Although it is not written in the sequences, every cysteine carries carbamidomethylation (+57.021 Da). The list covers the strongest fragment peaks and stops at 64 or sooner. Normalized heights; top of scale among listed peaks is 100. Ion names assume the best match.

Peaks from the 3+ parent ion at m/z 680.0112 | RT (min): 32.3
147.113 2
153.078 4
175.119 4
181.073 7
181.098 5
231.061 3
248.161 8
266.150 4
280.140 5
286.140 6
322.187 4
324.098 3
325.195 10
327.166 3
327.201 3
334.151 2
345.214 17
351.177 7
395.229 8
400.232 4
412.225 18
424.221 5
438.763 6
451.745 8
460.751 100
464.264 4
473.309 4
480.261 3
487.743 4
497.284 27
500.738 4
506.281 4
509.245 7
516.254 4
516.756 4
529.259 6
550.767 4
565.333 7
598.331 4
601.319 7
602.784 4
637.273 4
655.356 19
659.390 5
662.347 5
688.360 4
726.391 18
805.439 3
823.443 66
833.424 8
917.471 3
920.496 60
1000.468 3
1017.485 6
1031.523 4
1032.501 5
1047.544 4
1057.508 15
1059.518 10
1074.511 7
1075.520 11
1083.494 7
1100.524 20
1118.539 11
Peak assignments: y1 (175.119), y4 (400.232), y5 (497.284), y6 (598.331), y7 (655.356), y8 (726.391), y9 (823.443), y9++ (412.225), y10 (920.496), y10++ (460.751), b1 (181.073), b2 (280.140), b3 (351.177), b4 (464.264), b5 (601.319), b6 (688.360), b10 (1017.485), b10++ (509.245), b11 (1118.539), y5-NH3 (480.261), y9-H2O (805.439), y10-H2O++ (451.745), b10-NH3 (1000.468), b10-NH3++ (500.738), b11-H2O (1100.524), b11-H2O++ (550.767), a1 (153.078), int. PPA (266.150), int. ALH (322.187), int. PAGT (327.166), int. PPAGT (424.221)
Candidates, best first:
* [Carbamyl]-HVALHSASNGTPPAGTPPGAR, probability 0.99
Calculated monoisotopic mass: 2037.0140 Da
Mass error: -1.1 ppm
Matched intensity: 69%
Bonds covered: 15 of 20
Source protein: Zinc finger and BTB domain-containing protein 20 (ZBTB20, Q9HC78)
Observed mass: 2037.012 Da
Stretches of unproven order: A7-G10, P18-A20

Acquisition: In terms of species, the sample is from Homo sapiens. The sample: strain: U2OS; treatment: hydroxyurea; time: 24 h; extract: His10-SUMO-2 conjugate purification (denaturing). Cleaved with trypsin. The fragmentation method was HCD.